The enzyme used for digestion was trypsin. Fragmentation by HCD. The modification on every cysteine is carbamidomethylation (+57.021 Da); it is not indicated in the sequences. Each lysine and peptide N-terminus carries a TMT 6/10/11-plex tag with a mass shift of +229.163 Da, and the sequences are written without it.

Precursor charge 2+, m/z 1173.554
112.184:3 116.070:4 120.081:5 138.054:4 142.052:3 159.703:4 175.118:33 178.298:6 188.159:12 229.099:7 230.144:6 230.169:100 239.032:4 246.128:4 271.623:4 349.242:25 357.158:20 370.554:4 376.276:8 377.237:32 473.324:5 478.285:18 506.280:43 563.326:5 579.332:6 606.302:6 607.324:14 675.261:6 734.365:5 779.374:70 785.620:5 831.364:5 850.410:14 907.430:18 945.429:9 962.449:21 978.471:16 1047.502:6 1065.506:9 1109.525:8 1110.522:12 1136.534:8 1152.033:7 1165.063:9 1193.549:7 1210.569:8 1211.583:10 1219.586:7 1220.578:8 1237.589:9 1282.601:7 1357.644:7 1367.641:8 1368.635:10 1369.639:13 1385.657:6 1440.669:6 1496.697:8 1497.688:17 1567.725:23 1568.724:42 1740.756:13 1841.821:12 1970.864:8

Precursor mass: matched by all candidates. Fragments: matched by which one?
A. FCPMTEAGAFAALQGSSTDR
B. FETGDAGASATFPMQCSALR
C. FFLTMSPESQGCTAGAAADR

Best fit: B

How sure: 99%
Fragment assignments: 230.169 tag ion; 779.374 b5; 506.280 b2; 1568.724 y15 13C; 175.118 y1; 377.237 b1; 349.242 a1; 1567.725 y15; 962.449 y8; 357.158 int. PMQ; 907.430 b7; 478.285 a2; 978.471 b8; 607.324 b3; 850.410 b6; 1369.639 y12 13C; 1368.635 y12; 1065.506 b9; 945.429 y8-NH3; 1237.589 b11; 1210.569 y10; 1496.697 y14; 1970.864 b17-NH3; 1136.534 b10; 1109.525 y9; 1219.586 b11-H2O; 1193.549 y10-NH3; 229.099 int. PM; 675.261 int. PMQCSA; 579.332 a3; 606.302 y5; 1047.502 b9-H2O; 734.365 y6; 120.081 imm F